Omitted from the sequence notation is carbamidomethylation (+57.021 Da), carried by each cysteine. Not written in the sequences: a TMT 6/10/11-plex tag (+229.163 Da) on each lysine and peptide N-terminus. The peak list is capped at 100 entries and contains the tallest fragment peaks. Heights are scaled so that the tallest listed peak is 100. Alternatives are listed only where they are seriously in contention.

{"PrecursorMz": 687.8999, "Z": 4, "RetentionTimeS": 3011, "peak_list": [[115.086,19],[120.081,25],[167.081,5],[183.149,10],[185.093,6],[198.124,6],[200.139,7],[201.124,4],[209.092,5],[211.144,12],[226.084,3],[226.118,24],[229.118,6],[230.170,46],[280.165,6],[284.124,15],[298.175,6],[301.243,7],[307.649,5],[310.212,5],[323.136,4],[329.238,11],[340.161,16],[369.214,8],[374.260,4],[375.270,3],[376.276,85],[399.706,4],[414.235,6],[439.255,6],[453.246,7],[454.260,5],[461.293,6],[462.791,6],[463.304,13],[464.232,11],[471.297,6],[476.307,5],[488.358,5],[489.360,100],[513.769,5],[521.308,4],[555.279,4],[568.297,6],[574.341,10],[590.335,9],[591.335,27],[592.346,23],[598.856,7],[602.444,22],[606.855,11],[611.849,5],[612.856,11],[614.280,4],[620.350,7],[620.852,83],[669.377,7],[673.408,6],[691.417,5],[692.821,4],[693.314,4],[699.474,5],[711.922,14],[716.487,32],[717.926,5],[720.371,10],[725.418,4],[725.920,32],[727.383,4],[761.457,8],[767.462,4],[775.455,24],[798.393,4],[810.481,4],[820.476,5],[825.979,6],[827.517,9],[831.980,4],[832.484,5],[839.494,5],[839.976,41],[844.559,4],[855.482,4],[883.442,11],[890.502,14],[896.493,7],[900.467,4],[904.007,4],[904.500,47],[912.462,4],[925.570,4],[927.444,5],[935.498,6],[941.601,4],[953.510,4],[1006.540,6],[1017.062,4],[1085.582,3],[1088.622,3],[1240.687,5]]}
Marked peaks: none made
Suggested sequence: unknown
Neutral mass: 2747.570 Da

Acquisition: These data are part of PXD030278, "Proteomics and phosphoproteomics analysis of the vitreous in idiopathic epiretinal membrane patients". Species sampled: Homo sapiens. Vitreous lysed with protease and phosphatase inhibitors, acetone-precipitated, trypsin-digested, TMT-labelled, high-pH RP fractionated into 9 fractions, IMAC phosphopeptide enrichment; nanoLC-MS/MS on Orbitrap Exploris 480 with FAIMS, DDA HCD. Sample details: material: vitreous humor. Peptides were produced with trypsin as the protease. Run on Orbitrap Exploris 480, fragmented with HCD.